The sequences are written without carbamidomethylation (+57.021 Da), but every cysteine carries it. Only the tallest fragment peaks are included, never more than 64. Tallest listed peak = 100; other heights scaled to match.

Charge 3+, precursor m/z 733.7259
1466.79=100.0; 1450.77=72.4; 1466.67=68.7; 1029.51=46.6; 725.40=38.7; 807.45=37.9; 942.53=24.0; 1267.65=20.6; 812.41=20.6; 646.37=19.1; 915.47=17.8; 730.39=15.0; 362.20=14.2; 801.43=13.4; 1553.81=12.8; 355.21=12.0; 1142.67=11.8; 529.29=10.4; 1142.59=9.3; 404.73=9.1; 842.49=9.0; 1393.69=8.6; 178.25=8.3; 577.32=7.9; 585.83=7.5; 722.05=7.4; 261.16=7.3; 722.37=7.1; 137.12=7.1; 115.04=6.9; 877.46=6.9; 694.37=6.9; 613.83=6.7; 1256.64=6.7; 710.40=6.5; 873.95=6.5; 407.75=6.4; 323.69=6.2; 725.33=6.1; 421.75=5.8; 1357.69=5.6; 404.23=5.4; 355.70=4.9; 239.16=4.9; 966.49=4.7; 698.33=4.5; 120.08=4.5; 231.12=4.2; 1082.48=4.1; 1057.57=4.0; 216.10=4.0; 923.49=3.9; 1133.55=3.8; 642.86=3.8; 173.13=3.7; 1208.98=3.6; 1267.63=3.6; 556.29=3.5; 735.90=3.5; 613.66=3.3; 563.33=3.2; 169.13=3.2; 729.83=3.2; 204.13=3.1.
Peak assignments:
- y3, 355.21
- y6, 730.39
- y7, 801.43
- y8, 915.47
- y9, 1029.51
- y10, 1142.59
- y11, 1256.64
- y12, 1357.69
- y14, 1553.81
- b5, 646.37
- b5++, 323.69
- b7, 842.49
- b7++, 421.75
- b9, 1057.57
- b9++, 529.29
- b10++, 585.83
- b11++, 642.86
- y1-H2O, 137.12
- b10-NH3++, 577.32
- immonium F, 120.08
Candidates:
#1 LR[+10.0083]K[+8.0142]DDPVTNLNNAFEVAEK[+8.0142] (99%)
Formula: C76[13C]18H153N19[15N]8O32 | Bond coverage: 9 of 18 | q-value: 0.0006 | From protein: Alpha-actinin-4 (ACTN4, O43707) | Residues: 215-233 | Taxon: Homo sapiens | Order not shown by the fragments: L1-D5, P6-V7, F14-V16, A17-K19

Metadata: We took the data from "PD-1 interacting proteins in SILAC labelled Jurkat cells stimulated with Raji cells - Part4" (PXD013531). organism=Homo sapiens. The sample: strain: Jurkat T cells with heavy-labelled Raji B cells; material: PD-1-OST affinity-purified complexes from cell lysate; extract: Strep-Tactin affinity purification. Digestion was done with trypsin. The measurements were made on Orbitrap Fusion Lumos. These are deconvoluted peaks, so an ion of higher charge, the precursor included, can appear at its 1+ m/z.